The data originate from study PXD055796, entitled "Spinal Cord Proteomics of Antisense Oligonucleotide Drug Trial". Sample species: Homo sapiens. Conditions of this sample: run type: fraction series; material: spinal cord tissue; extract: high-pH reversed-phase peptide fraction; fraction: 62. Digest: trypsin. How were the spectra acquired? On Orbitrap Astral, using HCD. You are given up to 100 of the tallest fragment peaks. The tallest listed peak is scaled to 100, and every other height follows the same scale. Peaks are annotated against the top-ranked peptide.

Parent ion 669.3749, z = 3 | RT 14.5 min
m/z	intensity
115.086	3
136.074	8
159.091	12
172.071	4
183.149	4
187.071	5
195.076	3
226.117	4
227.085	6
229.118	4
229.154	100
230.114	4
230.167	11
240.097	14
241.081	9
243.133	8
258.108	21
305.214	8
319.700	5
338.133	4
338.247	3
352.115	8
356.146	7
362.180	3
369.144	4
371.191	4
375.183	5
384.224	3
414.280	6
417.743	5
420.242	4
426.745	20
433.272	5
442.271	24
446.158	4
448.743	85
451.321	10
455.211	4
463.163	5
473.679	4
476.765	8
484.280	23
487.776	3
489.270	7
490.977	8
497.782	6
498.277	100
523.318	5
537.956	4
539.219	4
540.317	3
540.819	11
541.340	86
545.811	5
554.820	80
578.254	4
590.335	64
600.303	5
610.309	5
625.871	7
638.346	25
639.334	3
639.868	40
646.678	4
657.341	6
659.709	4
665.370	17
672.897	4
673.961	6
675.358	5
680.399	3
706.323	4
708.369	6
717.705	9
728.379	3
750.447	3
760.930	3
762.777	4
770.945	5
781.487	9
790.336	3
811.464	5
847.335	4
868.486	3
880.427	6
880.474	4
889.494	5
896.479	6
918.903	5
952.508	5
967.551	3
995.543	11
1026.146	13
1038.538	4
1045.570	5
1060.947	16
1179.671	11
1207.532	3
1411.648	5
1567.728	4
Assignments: y2+ +PI (229.154), y6+ (728.379), b1+ +(+304.21)-H (442.271), b2+ +V (541.340), b3++ +P (319.700), b4++ +E (384.224), b5+ +E (896.479), b5++ (448.743), b6+ +V (995.543), b6++ (498.277), b7++ +L (554.820), b8+ +A (1179.671), b8++ (590.335), b9++ +V (639.868), b11++ +LE (760.930), b13++ +QE (889.494), y8-H2O+ (880.474), b6-H2O++ (489.270), b7-H2O++ (545.811), a1+ (414.280), a5+ (868.486), a6+ (967.551), internal EV (229.118), internal EQ-CO (230.114), internal EQ-H2O (240.097), internal LE (243.133), internal EQ (258.108), internal PEE-H2O (338.133), internal PEE (356.146), internal LEQ (371.191), internal VPEE (455.211), internal PEEVLA (639.334), tag ion (305.214)
Peptide: (+304.21)-HVPEEVLAVLEQEPI (secure, 99%)
Monoisotopic mass: 2005.1056 Da
Explained intensity: 62%
Protein: Bleomycin hydrolase (BLMH, Q13867)
Taxon: Homo sapiens
Precursor neutral mass: 2005.103 Da
Order taken from the database: L10-E11, Q12-E13, P14-I15